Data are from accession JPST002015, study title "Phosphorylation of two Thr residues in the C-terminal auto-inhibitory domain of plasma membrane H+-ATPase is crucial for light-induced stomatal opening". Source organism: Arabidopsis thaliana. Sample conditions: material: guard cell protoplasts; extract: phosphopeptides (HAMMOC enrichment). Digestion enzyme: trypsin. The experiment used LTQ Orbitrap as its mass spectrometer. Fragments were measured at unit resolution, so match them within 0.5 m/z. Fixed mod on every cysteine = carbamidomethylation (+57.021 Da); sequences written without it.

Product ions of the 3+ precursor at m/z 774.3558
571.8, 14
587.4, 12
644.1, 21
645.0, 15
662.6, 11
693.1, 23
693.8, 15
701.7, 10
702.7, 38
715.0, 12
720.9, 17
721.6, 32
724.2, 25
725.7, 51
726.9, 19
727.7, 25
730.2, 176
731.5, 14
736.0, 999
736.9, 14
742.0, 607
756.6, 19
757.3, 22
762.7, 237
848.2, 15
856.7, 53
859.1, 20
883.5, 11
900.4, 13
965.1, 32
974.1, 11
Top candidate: EIVTS(ph)PGRDRDDQGKPDNNK
Match confidence: 0.75
Close rivals: EIVT(ph)SPGRDRDDQGKPDNNK 0.15
Measured neutral mass: 2320.046 Da
Peaks accounted for for the first candidate: {"prec-H3PO4+++": 742.0, "y_15++": 856.7, "b_17-H2O++": 965.1}